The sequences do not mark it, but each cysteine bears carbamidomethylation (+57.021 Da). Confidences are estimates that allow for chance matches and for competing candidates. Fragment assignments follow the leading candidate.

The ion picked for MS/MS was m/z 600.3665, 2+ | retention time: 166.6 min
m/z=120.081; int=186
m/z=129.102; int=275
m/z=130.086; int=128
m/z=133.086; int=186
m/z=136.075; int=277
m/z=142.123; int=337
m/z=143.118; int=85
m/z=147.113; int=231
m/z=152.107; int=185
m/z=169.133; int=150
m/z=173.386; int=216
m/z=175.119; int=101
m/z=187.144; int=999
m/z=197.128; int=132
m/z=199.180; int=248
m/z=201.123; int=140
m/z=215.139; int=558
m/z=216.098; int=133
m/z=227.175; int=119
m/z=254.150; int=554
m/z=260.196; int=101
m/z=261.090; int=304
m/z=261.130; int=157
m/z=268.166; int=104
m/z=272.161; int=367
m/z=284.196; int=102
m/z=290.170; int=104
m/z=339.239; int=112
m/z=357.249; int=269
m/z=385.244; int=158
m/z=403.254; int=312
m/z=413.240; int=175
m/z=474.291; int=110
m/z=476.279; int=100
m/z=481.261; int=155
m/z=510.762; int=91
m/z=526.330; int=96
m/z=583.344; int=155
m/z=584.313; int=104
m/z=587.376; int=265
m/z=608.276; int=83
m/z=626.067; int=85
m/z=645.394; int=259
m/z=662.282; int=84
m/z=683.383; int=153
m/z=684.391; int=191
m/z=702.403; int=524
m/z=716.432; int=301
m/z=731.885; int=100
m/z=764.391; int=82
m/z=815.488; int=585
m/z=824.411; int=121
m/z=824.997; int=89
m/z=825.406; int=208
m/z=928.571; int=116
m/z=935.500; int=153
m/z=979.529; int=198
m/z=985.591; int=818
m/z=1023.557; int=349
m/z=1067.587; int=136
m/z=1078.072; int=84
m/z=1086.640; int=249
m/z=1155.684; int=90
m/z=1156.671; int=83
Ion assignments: y1 (147.113), y2 (290.170), y3 (403.254), y4 (474.291), y5 (587.376), y6 (702.403), y7 (815.488), y8 (928.571), y9 (985.591), y10 (1086.640), b2 (215.139), b3 (272.161), b4 (385.244), y1-H2O (129.102), y1-NH3 (130.086), y6-H2O (684.391), b2-H2O (197.128), b3-H2O (254.150), a2 (187.144), a4 (357.249), internal LL-CO (199.180), internal LL (227.175), internal GLL (284.196), internal LDLA (413.240)
Rank 1: LTGLLDLALE[Methyl]K - 0.90
Mods: methylation on E10 | Chemical formula: C55H98N12O17 | Monoisotopic mass: 1198.7173 Da | Matched intensity: 55% | Bond coverage: 10 of 10 | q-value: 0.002 | Observed mass: 1198.718 Da

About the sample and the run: Sample conditions: organism: human gut microbiota; material: fecal microbes (stool). Proteolysis was carried out with trypsin. Instrument = Orbitrap Fusion; fragmentation = HCD.